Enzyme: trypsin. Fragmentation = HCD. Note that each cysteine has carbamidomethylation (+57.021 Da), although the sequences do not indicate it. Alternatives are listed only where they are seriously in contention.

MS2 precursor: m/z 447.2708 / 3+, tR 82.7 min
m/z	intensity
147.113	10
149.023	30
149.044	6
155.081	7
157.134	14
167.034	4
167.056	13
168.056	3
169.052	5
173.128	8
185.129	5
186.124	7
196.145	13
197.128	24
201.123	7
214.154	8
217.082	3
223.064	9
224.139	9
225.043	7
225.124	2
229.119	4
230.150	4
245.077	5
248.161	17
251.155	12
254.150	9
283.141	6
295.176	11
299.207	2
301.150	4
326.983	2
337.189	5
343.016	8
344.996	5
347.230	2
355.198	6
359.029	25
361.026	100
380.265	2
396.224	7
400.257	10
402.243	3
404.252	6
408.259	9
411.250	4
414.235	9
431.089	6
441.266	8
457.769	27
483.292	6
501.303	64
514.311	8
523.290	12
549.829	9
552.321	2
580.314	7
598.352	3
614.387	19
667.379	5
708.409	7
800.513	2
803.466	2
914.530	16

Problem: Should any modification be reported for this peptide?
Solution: Modifications to report: none.

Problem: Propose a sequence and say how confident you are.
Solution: QLALDGKLPGVTK
ID confidence: 0.99

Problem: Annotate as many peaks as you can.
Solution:
501.303 → y5
457.769 → y9 2+
614.387 → y6
248.161 → y2
914.530 → y9
157.134 → int LA-CO
523.290 → b5-H2O
251.155 → y5 2+
295.176 → b3-H2O
147.113 → y1
400.257 → y8 2+
549.829 → y11 2+
414.235 → int LDGK
254.150 → int PGV
224.139 → b2-H2O
408.259 → b4-H2O
214.154 → a2
173.128 → int VT-CO
514.311 → y10 2+
441.266 → precursor-H2O 3+
708.409 → b7-H2O
186.124 → int GK
580.314 → b6-H2O
155.081 → int PG
201.123 → int VT
404.252 → y4
355.198 → b7-NH3 2+
483.292 → y5-H2O
185.129 → int LA
411.250 → b8-H2O 2+
301.150 → int DGK
229.119 → int LD
230.150 → y2-H2O
299.207 → int GKL
225.124 → b2-NH3
347.230 → y3